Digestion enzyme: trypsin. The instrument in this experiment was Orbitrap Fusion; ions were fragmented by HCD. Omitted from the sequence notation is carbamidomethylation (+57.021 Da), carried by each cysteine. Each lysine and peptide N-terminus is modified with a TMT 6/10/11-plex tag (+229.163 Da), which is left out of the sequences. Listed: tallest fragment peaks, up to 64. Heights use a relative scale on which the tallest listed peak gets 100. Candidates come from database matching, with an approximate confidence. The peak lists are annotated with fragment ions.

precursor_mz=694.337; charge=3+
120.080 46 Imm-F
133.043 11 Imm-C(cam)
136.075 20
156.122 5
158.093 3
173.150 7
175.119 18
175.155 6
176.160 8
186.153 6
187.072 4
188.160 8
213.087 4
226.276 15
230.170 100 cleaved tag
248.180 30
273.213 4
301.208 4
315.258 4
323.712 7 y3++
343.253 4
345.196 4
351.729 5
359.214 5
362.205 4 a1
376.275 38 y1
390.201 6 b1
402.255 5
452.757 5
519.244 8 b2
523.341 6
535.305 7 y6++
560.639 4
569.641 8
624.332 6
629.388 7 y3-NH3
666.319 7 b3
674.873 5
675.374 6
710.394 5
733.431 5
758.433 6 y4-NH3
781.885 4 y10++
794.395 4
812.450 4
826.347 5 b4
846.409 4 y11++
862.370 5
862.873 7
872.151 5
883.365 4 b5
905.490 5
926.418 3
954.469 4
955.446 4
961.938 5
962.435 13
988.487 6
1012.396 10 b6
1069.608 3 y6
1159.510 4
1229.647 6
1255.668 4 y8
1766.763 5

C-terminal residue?
It is lysine (K).

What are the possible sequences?
  CEFCGEFFENRK (confident, 99%)

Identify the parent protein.
Protein Wiz (WIZ, O95785), residues 1045 to 1056.

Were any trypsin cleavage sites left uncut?
1 left uncut: after R11.